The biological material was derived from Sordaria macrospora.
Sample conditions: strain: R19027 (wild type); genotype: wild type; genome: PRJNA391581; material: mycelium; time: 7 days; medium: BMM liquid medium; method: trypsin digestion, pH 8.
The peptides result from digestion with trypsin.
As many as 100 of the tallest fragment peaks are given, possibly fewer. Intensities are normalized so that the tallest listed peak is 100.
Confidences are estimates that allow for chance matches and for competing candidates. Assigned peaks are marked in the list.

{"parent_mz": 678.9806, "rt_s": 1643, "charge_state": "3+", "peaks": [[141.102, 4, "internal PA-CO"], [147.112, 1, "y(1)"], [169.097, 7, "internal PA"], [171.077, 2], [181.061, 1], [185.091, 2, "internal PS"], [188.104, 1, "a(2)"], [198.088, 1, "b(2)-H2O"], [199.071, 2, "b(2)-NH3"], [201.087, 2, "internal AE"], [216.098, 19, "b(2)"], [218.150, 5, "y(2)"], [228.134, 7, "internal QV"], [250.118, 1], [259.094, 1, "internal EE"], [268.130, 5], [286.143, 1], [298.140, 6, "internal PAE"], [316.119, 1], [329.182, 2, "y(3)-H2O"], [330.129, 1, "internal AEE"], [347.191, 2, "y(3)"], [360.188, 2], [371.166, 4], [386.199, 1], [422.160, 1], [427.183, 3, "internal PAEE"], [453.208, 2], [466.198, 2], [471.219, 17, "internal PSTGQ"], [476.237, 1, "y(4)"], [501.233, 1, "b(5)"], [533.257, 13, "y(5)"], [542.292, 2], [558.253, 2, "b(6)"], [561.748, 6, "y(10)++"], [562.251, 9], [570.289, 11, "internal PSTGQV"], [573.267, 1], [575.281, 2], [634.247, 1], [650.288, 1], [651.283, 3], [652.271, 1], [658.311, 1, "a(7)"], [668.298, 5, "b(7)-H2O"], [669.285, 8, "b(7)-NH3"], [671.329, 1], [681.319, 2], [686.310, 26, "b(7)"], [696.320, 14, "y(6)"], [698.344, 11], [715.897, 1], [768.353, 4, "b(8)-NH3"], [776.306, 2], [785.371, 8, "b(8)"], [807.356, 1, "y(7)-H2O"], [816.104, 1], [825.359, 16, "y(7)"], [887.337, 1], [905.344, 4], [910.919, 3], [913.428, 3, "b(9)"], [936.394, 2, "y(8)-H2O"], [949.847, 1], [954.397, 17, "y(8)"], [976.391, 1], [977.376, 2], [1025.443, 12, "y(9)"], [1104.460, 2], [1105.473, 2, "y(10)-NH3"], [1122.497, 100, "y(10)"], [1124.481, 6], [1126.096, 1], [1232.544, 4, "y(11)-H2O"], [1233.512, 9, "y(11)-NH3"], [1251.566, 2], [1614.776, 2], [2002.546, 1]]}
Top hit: TNPSTGQVQPAEEYGEEAK
Assignment confidence: 0.99
Other possibilities: none close
Elemental formula: C85H131N23O35
Precursor mass error: +1.1 ppm
Bonds covered: 15 of 18
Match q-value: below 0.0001
Protein's organism: Sordaria macrospora
Observed mass: 2033.920 Da